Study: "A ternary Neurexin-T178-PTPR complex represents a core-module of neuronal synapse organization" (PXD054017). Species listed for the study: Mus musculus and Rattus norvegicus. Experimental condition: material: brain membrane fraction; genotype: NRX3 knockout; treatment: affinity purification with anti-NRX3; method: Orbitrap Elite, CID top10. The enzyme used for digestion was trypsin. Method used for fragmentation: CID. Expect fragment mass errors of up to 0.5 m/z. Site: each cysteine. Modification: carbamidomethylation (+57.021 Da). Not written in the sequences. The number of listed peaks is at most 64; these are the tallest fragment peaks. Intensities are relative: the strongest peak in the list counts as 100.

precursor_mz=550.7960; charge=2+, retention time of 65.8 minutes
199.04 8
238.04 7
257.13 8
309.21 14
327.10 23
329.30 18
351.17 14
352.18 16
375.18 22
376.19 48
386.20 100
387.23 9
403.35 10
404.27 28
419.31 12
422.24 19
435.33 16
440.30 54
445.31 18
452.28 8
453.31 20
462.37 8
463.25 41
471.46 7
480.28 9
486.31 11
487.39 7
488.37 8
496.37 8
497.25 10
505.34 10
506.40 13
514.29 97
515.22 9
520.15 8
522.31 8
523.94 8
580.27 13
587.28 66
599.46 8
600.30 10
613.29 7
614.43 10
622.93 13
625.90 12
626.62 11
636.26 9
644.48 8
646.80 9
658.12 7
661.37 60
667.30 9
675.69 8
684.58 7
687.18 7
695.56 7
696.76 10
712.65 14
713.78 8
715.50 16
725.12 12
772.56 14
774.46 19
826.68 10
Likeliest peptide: (fo)-LGQLFQGPGR
Match probability: 0.45
Alternatives: (fo)-IGQLFQGPGR - 0.45
Observed mass: 1099.577 Da
Labelled peaks (top candidate): 199.04: b2 | 309.21: b3-H2O | 327.10: b3 | 329.30: y3 | 386.20: y4 | 387.23: y4 13C | 422.24: b4-H2O | 440.30: b4 | 480.28: y9²⁺ | 497.25: y5-NH3 | 514.29: y5 | 515.22: y5 13C | 587.28: b5 | 661.37: y6 | 715.50: b6 | 772.56: b7 | 774.46: y7